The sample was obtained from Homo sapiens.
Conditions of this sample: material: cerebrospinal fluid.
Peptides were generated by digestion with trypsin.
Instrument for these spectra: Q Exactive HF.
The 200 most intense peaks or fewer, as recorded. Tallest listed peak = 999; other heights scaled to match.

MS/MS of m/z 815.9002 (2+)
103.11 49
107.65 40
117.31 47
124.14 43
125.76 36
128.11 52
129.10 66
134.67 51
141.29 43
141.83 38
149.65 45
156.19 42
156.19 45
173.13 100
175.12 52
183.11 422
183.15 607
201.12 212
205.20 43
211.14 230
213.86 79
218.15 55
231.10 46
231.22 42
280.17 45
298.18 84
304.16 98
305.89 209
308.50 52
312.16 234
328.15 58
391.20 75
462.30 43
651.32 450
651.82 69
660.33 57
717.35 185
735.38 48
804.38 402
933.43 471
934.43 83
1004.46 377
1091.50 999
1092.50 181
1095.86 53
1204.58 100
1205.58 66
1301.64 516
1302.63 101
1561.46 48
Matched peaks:
175.12 → y1
304.16 → y2
660.33 → y5
717.35 → y6
804.38 → y7
933.43 → y8
1004.46 → y9
1091.50 → y10
1204.58 → y11
1301.64 → y12
651.32 → y12^2
201.12 → b2
183.11 → b2-H2O
312.16 → b3-H2O
173.13 → a2
183.15 → int(PI-CO)
211.14 → int(PI)
231.10 → int(TE)
280.17 → int(PIS-H2O)
298.18 → int(PIS)
328.15 → int(TEP)
651.82 → y12^2 isotope
934.43 → y8 isotope
1092.50 → y10 isotope
1205.58 → y11 isotope
1302.63 → y12 isotope
ID: VTEPISAESGEQVER - high, 99%
Elemental formula: C67H111N19O28; Monoisotopic mass: 1629.7846 Da; Protein match: Apolipoprotein L1 (APOL1, O14791); Location: 306-320; Organism: Homo sapiens; Order taken from the database: V1-T2, E11-V13